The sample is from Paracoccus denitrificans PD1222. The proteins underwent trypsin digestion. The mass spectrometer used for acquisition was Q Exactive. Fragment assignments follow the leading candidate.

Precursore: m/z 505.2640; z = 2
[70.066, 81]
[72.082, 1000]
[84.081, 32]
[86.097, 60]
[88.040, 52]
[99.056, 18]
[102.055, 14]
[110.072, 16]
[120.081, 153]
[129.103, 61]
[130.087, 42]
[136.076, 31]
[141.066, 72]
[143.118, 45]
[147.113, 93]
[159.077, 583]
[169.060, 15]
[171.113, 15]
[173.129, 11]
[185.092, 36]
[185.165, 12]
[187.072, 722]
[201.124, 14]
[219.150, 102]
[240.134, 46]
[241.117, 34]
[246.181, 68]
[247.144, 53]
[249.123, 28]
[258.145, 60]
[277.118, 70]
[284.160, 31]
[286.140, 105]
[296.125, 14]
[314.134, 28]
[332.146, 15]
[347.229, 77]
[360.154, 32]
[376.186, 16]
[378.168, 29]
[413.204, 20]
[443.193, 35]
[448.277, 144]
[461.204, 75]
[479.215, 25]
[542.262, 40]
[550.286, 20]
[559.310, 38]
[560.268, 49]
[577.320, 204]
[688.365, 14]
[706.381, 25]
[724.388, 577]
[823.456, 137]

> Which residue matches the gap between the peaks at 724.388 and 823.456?
For a gap of 99.068, the match is valine (V), with residue mass 99.068.

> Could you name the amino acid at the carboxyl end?
Lysine (K).

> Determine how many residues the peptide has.
Residue count: 9.

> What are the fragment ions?
147.113 y1 +K, 246.181 y2 +V, 347.229 y3 +T, 448.277 y4 +T, 577.320 y5 +E, 724.388 y6 +F, 823.456 y7 +V, 187.072 b2 +DA, 286.140 b3 +V, 129.103 y1-H2O, 130.087 y1-NH3, 559.310 y5-H2O, 706.381 y6-H2O, 169.060 b2-H2O, 88.040 a1, 159.077 a2, 258.145 a3, 143.118 internal AV-CO, 171.113 internal AV, 173.129 internal TV-CO, 201.124 internal TV, 219.150 internal VF-CO, 247.144 internal VF, 249.123 internal FE-CO, 277.118 internal FE, 314.134 internal ETT-H2O, 332.146 internal ETT, 360.154 internal FET-H2O, 376.186 internal VFE, 378.168 internal FET, 479.215 internal FETT, 72.082 imm(V), 84.081 imm(K-NH3), 102.055 imm(E), 120.081 imm(F)

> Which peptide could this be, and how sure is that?
DAVFETTVK
Posterior probability: 99%

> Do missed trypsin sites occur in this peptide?
No missed cleavages.